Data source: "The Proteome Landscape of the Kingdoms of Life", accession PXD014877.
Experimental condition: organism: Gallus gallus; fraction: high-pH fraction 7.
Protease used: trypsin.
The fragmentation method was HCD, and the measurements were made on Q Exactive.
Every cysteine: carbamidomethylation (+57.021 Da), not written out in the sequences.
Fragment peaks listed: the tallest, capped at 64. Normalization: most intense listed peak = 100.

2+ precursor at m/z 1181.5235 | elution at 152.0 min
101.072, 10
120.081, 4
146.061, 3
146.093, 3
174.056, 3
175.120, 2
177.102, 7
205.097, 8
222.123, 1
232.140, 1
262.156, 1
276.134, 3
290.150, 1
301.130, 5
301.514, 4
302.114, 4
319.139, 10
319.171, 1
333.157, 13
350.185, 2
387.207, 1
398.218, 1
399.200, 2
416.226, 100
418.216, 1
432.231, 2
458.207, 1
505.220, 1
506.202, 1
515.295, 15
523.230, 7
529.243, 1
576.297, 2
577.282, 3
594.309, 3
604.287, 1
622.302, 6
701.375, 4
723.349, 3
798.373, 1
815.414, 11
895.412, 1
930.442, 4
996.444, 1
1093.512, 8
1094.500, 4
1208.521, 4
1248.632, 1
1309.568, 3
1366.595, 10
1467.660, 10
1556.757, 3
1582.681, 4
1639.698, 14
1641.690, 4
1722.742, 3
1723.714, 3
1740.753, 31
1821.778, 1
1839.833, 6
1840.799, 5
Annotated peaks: y1 +R 175.120, y2 +G 232.140, y3 +S 319.171, y4 +P 416.226, y5 +V 515.295, y6 +W 701.375, y7 +N 815.414, y8 +D 930.442, y9 +Y 1093.512, y10 +D 1208.521, y11 +T 1309.568, y12 +G 1366.595, y13 +T 1467.660, y14 +D 1582.681, y15 +G 1639.698, y16 +T 1740.753, y17 +V 1839.833, b2 +GF 205.097, b3 +Q 333.157, b4 +W(+3.99) 523.230, b5 +V 622.302, b6 +T 723.349, b9 +GDT 996.444, y4-H2O 398.218, y4-NH3 399.200, y16-H2O 1722.742, y16-NH3 1723.714, b4-H2O 505.220, b4-NH3 506.202, b5-H2O 604.287, a2 177.102, a5 594.309, internal W(+3.99)V-CO 262.156, internal FQ 276.134, internal W(+3.99)V 290.150, internal NW 301.130, internal QW(+3.99) 319.139, imm. Q 101.072, imm. F 120.081
Likeliest peptide: GFQW(+3.99)VTGDTGTDYDNWVPSGR
Match confidence: 90%
Molecular formula: C104H144N28O36
Measured neutral mass: 2361.032 Da